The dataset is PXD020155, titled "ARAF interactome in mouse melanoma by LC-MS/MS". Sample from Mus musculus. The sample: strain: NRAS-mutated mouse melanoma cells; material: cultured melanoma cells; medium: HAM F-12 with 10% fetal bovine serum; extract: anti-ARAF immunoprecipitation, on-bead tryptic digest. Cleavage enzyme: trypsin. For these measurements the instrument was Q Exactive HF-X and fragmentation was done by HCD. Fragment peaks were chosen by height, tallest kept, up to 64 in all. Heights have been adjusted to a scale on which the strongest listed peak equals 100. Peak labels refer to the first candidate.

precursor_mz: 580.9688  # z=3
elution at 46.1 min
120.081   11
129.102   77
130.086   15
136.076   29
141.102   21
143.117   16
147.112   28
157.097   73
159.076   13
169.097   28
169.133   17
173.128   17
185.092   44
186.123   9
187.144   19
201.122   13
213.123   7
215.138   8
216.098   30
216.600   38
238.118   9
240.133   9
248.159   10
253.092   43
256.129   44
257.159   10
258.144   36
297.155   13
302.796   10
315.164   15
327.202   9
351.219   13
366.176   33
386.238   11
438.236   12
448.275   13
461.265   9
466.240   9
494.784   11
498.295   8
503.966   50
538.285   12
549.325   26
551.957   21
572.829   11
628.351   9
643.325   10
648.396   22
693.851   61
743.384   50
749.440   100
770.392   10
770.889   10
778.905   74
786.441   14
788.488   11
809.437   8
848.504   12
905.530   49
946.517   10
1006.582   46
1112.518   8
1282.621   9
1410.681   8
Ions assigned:
| m/z | ion |
|---|---|
| 147.112 | y1 |
| 438.236 | y3 |
| 643.325 | y10 2+ |
| 693.851 | y11 2+ |
| 743.384 | y12 2+ |
| 778.905 | y13 2+ |
| 551.957 | y14 3+ |
| 185.092 | b2 |
| 256.129 | b3 |
| 129.102 | y1-H2O |
| 130.086 | y1-NH3 |
| 257.159 | y2-H2O |
| 258.144 | y2-NH3 |
| 770.392 | y13-NH3 2+ |
| 238.118 | b3-H2O |
| 157.097 | a2 |
| 120.081 | imm(F) |
| 136.076 | imm(Y) |
| 770.889 | y13-NH3 2+ isotope |
Candidates, best first: {"SPAVTLNERFTSYQK": 0.90}
Modified residues: none
Elemental formula: C77H121N21O25
Error: +0.2 ppm
Intensity explained: 42%
From protein: Bcl-2-associated transcription factor 1 (Bclaf1, Q8K019)
Position in protein: 621-635
Precursor neutral mass: 1739.885 Da
Residues whose order the peaks leave open: L6-S12, Y13-Q14
Likely interfering peptide: GVTGVTVTSITK/2 at m/z 581.84, with y2 248.159, b4 315.164, y4 448.275, y5 549.325, y7 749.440, y8 848.504, y9 905.530, y10 1006.582